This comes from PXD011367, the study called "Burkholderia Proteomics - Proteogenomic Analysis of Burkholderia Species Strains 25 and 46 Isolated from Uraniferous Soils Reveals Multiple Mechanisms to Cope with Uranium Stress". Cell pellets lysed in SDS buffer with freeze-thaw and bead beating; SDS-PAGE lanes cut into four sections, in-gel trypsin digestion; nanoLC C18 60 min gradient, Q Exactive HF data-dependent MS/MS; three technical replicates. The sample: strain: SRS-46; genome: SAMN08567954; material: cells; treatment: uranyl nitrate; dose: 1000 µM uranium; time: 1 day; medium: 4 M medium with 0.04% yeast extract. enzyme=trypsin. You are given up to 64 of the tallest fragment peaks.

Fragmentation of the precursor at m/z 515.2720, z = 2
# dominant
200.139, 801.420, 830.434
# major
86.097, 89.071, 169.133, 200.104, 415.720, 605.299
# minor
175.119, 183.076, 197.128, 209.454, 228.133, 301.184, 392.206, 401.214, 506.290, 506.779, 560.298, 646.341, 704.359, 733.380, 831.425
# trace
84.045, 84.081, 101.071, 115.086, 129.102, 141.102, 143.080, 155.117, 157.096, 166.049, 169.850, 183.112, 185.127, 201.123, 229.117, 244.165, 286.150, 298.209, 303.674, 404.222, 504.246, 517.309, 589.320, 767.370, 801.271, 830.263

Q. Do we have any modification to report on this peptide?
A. No.

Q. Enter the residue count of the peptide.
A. The peptide is 9 residues long.

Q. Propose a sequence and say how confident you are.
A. AQPSELTQR
Estimated confidence: 99%

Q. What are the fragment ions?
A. y1 +R 175.119, y3 +TQ 404.222, y4 +L 517.309, y5 +E 646.341, y6 +S 733.380, y7 +P 830.434, y7++ 415.720, b2 +AQ 200.104, y2-NH3 286.150, b2-NH3 183.076, E-H2O immonium 84.045, L/I immonium 86.097, Q immonium 101.071

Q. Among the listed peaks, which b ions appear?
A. b2.

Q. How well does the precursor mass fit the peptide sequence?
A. The calculated m/z equals 515.2698; accordingly, the error equals +4.2 ppm.

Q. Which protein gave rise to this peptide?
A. Alanine--tRNA ligase (alaS, A0A8I1DNM2, Burkholderia cepacia), residues 722 to 730 (shared; other genes: 2).

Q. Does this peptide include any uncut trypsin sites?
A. Zero.